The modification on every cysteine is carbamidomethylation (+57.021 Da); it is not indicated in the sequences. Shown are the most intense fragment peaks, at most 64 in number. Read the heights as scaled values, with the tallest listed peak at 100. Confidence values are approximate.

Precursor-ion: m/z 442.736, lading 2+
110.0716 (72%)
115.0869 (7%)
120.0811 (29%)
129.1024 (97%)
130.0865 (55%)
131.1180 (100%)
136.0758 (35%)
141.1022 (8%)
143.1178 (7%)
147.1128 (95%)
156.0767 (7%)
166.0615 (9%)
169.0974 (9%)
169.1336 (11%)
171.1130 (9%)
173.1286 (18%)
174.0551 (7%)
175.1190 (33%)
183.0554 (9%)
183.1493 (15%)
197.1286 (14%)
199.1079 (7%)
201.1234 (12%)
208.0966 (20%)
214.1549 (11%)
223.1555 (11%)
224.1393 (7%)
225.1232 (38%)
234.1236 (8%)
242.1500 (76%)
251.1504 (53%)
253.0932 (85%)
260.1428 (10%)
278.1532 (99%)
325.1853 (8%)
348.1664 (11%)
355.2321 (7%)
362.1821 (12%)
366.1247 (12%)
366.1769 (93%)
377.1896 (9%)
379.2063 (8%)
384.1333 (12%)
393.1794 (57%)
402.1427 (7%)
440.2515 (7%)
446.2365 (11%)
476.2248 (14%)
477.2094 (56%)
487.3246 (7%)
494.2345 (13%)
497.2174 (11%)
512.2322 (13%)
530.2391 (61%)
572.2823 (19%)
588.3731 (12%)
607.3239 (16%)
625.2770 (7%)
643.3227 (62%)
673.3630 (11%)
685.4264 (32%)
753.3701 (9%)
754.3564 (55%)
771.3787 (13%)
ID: LQLHDMK
Assignment confidence: firm
Share of listed intensity explained: 66%
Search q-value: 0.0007
Neutral mass: 883.457 Da
Stretches of unproven order: none
Ion assignments: 110.0716 is Imm-H, 129.1024 is y1-18, 130.0865 is y1-17, 147.1128 is y1, 214.1549 is a2, 223.1555 is internal-LH-28, 224.1393 is b2-18, 225.1232 is b2-17, 242.1500 is b2, 251.1504 is internal-LH, 253.0932 is internal-HD, 260.1428 is y2-18, 278.1532 is y2, 355.2321 is b3, 366.1769 is internal-LHD, 377.1896 is y6-18^2, 379.2063 is internal-QLH, 384.1333 is internal-HDM, 393.1794 is y3, 494.2345 is internal-QLHD, 497.2174 is internal-LHDM, 512.2322 is y4-18, 530.2391 is y4, 607.3239 is b5, 643.3227 is y5, 753.3701 is y6-18, 754.3564 is y6-17, 771.3787 is y6

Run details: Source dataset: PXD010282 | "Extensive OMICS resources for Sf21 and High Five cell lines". Species listed for the study: Spodoptera frugiperda and Trichoplusia ni. Sample conditions: strain: Sf21; material: cells; extract: tryptic peptides, high pH reversed-phase prefractionated; method: MaxQuant Andromeda peak list, HCD FTMS. Digestion: trypsin. Fragment peaks have been charge-reduced to 1+ wherever their charge could be determined.